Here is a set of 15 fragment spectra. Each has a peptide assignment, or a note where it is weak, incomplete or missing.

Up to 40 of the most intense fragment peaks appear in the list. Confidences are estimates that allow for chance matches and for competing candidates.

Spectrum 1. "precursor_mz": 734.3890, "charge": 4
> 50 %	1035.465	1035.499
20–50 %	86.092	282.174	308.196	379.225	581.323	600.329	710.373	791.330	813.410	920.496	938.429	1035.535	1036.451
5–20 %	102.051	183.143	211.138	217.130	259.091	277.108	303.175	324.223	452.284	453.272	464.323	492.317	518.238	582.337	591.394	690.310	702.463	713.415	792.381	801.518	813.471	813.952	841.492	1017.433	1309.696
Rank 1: EFLPILQEEPLPPLALVPFTEEEQR
Certainty: fairly confident
Modifications: none
Precursor error: -5.4 ppm
Protein's organism: Homo sapiens
Fragment matches: y_2 (303.175), y_5 (690.310), y_7 (938.429), y_8 (1035.465), y_8^2+ (518.238), y_14^2+ (813.410), b_5 (600.329), b_6 (713.415), b_7 (841.492), b_11 (1309.696), b_5-H2O (582.337), PLP internal (308.196), PILQ internal (452.284), PPLAL internal (492.317), PILQE internal (581.323), PILQEE internal (710.373)

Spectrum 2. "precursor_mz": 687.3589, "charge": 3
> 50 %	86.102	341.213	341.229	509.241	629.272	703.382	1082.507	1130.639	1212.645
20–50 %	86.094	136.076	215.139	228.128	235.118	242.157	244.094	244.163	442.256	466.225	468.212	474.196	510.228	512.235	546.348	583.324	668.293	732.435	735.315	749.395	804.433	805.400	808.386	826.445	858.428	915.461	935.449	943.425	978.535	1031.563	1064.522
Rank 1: SHLGNPELSFYLFITPPK
Certainty: fairly confident
Modifications: none
Precursor error: -11.2 ppm
Protein's organism: Homo sapiens
Fragment matches: y_2 (244.163), y_3 (341.213), y_4 (442.256), y_8 (978.535), y_10 (1212.645), b_5 (509.241), b_9 (935.449), b_10 (1082.507), b_10-H2O (1064.522), immonium L/I (86.094), immonium Y (136.076)

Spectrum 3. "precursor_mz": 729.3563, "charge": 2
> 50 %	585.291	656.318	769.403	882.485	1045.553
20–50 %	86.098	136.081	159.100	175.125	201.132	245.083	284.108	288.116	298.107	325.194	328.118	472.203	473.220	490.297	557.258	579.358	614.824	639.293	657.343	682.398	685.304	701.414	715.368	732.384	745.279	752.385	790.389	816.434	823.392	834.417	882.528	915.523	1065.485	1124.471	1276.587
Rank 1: ADTPSLGEGPEKTR
Certainty: fairly confident
Modifications: none
Precursor error: -12.2 ppm
Protein's organism: Homo sapiens
Fragment matches: y_7 (816.434), b_3 (288.116), b_5 (472.203), b_6 (585.291), immonium L/I (86.098)

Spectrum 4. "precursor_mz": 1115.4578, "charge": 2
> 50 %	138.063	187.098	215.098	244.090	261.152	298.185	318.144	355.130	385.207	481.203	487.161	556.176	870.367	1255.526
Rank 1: DVLGM(ox)AQDEM(ox)AQAFEDWNK
Certainty: tentative
Fragment matches: y_2 (261.152), y_10 (1255.526), b_2 (215.098), b_4 (385.207)

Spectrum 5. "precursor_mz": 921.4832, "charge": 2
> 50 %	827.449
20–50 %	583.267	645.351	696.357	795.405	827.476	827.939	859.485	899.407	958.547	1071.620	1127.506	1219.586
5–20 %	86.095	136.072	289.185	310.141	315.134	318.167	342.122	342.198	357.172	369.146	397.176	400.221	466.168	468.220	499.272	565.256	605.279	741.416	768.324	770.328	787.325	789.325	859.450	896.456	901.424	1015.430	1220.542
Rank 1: TSPPDSSVIVTLLDQAAK
Certainty: fairly confident
Modifications: none
Precursor error: -14.3 ppm
Protein's organism: Homo sapiens
Fragment matches: y_3 (289.185), y_6 (645.351), y_8 (859.485), y_9 (958.547), y_16^2+ (827.449), LLD internal (342.198), LDQ internal (357.172), PPDSSV internal (583.267), immonium L/I (86.095)

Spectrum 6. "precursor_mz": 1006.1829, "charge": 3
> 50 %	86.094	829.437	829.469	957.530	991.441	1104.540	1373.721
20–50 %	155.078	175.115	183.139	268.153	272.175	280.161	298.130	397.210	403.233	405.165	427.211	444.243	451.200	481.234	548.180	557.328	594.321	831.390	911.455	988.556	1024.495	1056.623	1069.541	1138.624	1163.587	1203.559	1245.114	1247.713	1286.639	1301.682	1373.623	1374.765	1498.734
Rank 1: GLQLSLLEHFYSQPLSVLC(cam)C(cam)NLPEAK
Certainty: fairly confident
Modifications: carbamidomethylation on C19 and carbamidomethylation on C20
Precursor error: +2.3 ppm
Protein's organism: Homo sapiens
Fragment matches: y_4 (444.243), y_5 (557.328), y_7 (831.390), y_8 (991.441), b_10 (1138.624), b_11 (1301.682), y_4-NH3 (427.211), immonium L/I (86.094)

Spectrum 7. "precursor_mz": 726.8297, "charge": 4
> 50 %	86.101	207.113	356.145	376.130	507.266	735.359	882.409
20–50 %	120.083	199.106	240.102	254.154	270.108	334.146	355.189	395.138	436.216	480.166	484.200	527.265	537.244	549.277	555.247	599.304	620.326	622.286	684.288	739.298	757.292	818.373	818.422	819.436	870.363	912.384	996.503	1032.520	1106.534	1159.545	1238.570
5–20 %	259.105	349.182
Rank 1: SFC(cam)SQFLPEEQAEIDQLFDALSSDK
Certainty: fairly confident
Modifications: carbamidomethylation on C3
Precursor error: -9.4 ppm
Protein's organism: Homo sapiens
Fragment matches: y_5 (549.277), y_6 (620.326), y_7 (735.359), y_8 (882.409), y_11 (1238.570), b_3 (395.138), b_6 (757.292), b_7 (870.363), y_10-NH3 (1106.534), b_6-H2O (739.298), a_2 (207.113), PEE internal (356.145), PEEQ internal (484.200), immonium F (120.083)

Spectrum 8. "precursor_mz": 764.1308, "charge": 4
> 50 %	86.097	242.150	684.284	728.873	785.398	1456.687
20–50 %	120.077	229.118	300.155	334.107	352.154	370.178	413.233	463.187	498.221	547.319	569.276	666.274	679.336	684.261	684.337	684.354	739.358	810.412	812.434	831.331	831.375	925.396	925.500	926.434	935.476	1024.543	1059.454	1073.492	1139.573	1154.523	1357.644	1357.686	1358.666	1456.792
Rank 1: IQPGSQQADFLDALIVSMDVIQHETIGK
Certainty: fairly confident
Modifications: none
Precursor error: -19.6 ppm
Protein's organism: Homo sapiens
Fragment matches: y_5 (547.319), y_7 (812.434), y_8 (925.500), y_12 (1357.686), y_12^2+ (679.336), y_13^2+ (728.873), b_2 (242.150), b_8 (810.412), LDA internal (300.155), SMD internal (334.107), immonium L/I (86.097)

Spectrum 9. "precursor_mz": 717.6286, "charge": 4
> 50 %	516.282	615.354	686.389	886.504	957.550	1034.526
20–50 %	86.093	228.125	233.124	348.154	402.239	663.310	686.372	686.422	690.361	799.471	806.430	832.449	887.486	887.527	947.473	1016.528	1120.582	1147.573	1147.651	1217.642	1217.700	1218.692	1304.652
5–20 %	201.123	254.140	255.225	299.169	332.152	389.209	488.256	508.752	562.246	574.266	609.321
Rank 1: NIAPHTVVDSIMTALSPYASLAVNNIR
Certainty: fairly confident
Modifications: none
Precursor error: -5.5 ppm
Protein's organism: Homo sapiens
Fragment matches: y_3 (402.239), y_4 (516.282), y_5 (615.354), y_6 (686.389), y_7 (799.471), y_8 (886.504), y_9 (957.550), y_10 (1120.582), y_11 (1217.642), y_11^2+ (609.321), b_3 (299.169), b_8 (832.449), b_10 (1034.526), b_13^2+ (690.361), b_10-H2O (1016.528), b_10-H2O^2+ (508.752), b_18-NH3^2+ (947.473), TV internal (201.123), SPY internal (348.154), immonium L/I (86.093)

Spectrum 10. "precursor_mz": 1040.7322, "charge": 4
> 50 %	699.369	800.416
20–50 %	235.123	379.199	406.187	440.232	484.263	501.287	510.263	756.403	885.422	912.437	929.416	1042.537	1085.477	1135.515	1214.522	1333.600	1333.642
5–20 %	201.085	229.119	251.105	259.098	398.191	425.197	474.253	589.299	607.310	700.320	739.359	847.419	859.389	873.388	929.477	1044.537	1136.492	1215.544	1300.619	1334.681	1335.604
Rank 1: GLGC(cam)QTLGPHNPTPPPSLDMFAEELAEEELETPTPTQR
Certainty: tentative
Fragment matches: y_6 (699.369), y_7 (800.416), y_9 (1042.537), y_11 (1300.619), b_11 (1135.515), b_13 (1333.600), y_8-NH3 (912.437), b_12-NH3 (1215.544)

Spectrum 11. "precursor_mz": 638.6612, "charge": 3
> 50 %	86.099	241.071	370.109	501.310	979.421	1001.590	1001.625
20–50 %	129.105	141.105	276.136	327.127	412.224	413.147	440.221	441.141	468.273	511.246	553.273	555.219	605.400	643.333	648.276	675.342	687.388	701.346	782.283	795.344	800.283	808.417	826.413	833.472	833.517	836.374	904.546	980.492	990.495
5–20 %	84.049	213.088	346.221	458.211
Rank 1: EGDATPDNIPADIVFVLK
Certainty: tentative
Fragment matches: y_5 (605.400), y_7 (833.517), y_8 (904.546), y_9 (1001.590), y_9^2+ (501.310), b_8-H2O (782.283), PDN internal (327.127), immonium L/I (86.099)

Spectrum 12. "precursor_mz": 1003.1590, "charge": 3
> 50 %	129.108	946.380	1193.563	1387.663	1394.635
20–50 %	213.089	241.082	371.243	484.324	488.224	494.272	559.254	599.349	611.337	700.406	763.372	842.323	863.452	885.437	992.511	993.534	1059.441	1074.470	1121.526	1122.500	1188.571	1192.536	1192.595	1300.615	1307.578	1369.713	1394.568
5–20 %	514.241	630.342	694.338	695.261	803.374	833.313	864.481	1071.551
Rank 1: LKPEC(cam)STEELLSILSDAEEYTDLPVR
Certainty: fairly confident
Modifications: carbamidomethylation on C5
Precursor error: -6.4 ppm
Protein's organism: Homo sapiens
Fragment matches: y_3 (371.243), y_4 (484.324), y_5 (599.349), y_6 (700.406), y_7 (863.452), y_8 (992.511), y_9 (1121.526), y_10 (1192.595), y_12 (1394.635), b_9 (1074.470), b_12 (1387.663), b_12^2+ (694.338)

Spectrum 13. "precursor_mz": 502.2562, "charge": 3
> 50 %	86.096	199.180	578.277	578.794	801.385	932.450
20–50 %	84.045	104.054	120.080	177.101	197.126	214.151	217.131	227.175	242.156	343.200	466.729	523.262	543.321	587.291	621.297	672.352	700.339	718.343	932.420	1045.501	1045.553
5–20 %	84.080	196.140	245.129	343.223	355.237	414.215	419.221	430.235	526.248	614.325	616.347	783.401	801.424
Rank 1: LLNLEGFPSGSQSR
Certainty: fairly confident
Modifications: none
Precursor error: -14.2 ppm
Protein's organism: Homo sapiens
Fragment matches: y_6 (621.297), y_7 (718.343), y_10^2+ (526.248), b_2 (227.175), y_2-NH3 (245.129), y_7-H2O (700.339), a_2 (199.180), immonium E-H2O (84.045), immonium L/I (86.096), immonium F (120.080)

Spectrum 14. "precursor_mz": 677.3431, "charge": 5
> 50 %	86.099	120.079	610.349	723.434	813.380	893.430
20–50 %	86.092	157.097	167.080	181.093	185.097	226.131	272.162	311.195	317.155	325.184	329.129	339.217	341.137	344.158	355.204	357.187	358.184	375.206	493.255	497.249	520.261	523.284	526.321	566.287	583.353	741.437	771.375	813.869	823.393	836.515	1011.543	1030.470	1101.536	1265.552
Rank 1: LGTLATALLAFPSVGPTFPTYYAHADTLC(cam)SVK
Certainty: tentative
Fragment matches: y_8 (893.430), y_10 (1101.536), y_14^2+ (813.380), b_3 (272.162), b_8 (741.437), b_7-H2O (610.349), b_8-H2O (723.434), b_9-H2O (836.515), immonium L/I (86.099), immonium F (120.079)

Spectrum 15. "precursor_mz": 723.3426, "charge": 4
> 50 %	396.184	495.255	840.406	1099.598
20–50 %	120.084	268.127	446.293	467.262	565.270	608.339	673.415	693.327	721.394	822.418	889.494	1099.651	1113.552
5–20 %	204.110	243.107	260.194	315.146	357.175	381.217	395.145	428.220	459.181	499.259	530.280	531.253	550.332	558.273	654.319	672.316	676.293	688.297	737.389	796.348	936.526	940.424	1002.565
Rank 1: SENQVLGQYIENLMSASSVFQTTDTK
Certainty: tentative
Fragment matches: y_7 (840.406), y_10 (1113.552), b_4 (459.181), y_13-NH3^2+ (693.327), b_6-NH3 (654.319)

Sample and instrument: Sample source (organism): Homo sapiens. The protease here was trypsin. Instrument | TripleTOF 5600.